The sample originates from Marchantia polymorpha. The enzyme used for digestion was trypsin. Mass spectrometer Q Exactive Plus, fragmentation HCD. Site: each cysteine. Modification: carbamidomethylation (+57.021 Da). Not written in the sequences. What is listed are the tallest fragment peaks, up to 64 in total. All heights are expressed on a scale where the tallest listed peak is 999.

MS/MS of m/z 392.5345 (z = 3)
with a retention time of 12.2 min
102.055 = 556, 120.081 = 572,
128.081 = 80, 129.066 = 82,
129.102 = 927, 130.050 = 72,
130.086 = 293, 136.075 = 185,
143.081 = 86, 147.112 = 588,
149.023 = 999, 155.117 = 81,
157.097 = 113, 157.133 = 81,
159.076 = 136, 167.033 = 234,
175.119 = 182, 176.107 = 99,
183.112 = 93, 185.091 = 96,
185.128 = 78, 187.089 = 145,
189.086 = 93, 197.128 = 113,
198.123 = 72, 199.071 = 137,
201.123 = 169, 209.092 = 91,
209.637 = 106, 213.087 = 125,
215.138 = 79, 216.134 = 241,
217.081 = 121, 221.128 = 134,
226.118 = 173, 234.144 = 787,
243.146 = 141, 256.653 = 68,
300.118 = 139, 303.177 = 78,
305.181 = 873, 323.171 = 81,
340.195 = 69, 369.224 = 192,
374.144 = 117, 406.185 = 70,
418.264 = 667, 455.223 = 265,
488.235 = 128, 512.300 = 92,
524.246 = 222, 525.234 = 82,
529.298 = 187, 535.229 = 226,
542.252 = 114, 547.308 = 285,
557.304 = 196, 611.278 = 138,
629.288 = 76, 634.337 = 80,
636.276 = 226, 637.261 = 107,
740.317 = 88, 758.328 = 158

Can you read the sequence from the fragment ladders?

The 3+ precursor at m/z 392.5345 corresponds to a neutral mass of 1174.582 Da.

Take water plus a proton (19.018) as the start and read the y series from the C-terminus:
y1 147.112: +128.094 = K
y2 234.144: +87.032 = S
y3 305.181: +71.037 = A
y4 418.264: +113.083 = L/I
y5 547.308: +129.044 = E
y6 634.337: +87.029 = S
Gap between the last y ion and the whole peptide (MH+): 541.25 = an unresolved gap

b ladder, starting at 1.007 for a proton, read from the N-terminus:
b2 243.146: +242.139 = tentatively E + L/I, or K + N, order unknown
b3 340.195: +97.049 = P
b4 455.223: +115.028 = D
b5 542.252: +87.029 = S
b6 629.288: +87.036 = S
b7 758.328: +129.040 = E

Sequence with mass gaps: <242.139>PDSSELASK. Read L as L or I.

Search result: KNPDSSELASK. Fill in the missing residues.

242.139 Da is KN, whose residues add up to 242.138.
Total: 1174.583 Da calculated, 1174.582 Da from the precursor.

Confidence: 0.99
Ions assigned: 102.06 imm E | 129.10 y1-H2O+ | 130.09 y1-NH3+ | 147.11 y1+ | 157.13 int LA-CO | 159.08 int AS | 185.09 int PD-CO | 185.13 int LA | 189.09 int SE-CO | 199.07 int SE-H2O | 201.12 y4-NH3++ | 209.64 y4++ | 213.09 int PD | 216.13 y2-H2O+ | 217.08 int SE | 226.12 b2-NH3+ | 234.14 y2+ | 243.15 b2+ | 300.12 int PDS | 305.18 y3+ | 323.17 b3-NH3+ | 340.20 b3+ | 418.26 y4+ | 455.22 b4+ | 524.25 y10++ | 525.23 b5-NH3+ | 529.30 y5-H2O+ | 542.25 b5+ | 547.31 y5+ | 611.28 b6-H2O+ | 629.29 b6+ | 634.34 y6+ | 740.32 b7-H2O+ | 758.33 b7+